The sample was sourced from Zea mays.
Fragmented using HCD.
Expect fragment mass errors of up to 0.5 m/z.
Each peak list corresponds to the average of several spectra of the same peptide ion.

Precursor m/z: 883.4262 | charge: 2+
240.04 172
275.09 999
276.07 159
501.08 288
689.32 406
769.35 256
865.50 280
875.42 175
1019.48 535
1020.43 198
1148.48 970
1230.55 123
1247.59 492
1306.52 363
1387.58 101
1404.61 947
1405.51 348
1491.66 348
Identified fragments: {"y2": 275.09, "y6": 689.32, "y9": 1019.48, "y10": 1148.48, "y11": 1247.59, "b3": 276.07, "b13": 1404.61, "b14": 1491.66, "y11-NH3": 1230.55, "b5-H2O": 501.08, "b13-NH3": 1387.58, "y9+i": 1020.43, "b13+i": 1405.51}
Candidate: SSTDQVESKDEVVSKQ
Posterior probability: 90%
Modified residues: none
Cleavages seen: 7 of 15
Residues whose order the peaks leave open: S1-T3, D4-Q5, S8-D10, E11-V13, K15-Q16